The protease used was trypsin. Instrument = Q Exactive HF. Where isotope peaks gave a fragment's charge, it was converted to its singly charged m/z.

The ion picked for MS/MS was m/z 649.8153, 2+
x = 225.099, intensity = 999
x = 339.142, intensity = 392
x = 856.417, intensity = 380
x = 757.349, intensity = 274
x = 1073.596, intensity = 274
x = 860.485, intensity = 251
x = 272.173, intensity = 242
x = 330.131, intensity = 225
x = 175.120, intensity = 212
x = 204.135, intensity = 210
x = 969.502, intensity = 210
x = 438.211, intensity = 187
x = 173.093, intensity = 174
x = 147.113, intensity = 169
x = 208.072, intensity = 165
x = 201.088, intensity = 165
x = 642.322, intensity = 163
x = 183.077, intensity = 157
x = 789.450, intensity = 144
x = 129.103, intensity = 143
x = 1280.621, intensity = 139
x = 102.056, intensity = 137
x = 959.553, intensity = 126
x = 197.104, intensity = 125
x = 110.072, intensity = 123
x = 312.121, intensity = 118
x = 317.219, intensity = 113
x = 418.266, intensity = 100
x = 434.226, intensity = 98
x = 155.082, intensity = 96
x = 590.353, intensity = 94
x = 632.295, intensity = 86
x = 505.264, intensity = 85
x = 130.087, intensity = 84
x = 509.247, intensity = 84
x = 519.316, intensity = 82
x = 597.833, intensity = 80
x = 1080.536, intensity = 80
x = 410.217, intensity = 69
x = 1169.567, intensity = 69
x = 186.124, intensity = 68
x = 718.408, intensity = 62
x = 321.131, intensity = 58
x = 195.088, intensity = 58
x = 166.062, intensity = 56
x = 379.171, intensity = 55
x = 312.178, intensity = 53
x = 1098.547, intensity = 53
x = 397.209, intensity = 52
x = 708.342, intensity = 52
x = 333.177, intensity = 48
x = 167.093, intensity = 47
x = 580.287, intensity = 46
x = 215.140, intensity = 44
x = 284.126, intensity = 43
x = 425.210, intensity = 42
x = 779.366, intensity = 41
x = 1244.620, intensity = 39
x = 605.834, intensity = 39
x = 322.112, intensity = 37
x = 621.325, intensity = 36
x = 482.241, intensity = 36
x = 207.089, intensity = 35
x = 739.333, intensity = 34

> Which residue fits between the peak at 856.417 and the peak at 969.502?
It works out to 113.085, which fits leucine or isoleucine (L/I) (residue mass 113.084).

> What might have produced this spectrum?
EAEIVDHATGEK
Chance of being right: 0.95
Next best: none close

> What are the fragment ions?
147.113 y1 | 333.177 y3 | 434.226 y4 | 505.264 y5 | 642.322 y6 | 757.349 y7 | 856.417 y8 | 969.502 y9 | 1098.547 y10 | 201.088 b2 | 330.131 b3 | 129.103 y1-18 | 130.087 y1-17 | 739.333 y7-18 | 1080.536 y10-18 | 183.077 b2-18 | 312.121 b3-18 | 102.056 a1 | 173.093 a2 | 110.072 imm H

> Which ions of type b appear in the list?
b2 and b3.

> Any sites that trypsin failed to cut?
No.

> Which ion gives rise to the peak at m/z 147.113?
The ion y1 accounts for m/z 147.113: the last residue (K), charge 1+.

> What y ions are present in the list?
y1, y3, y4, y5, y6, y7, y8, y9 and y10.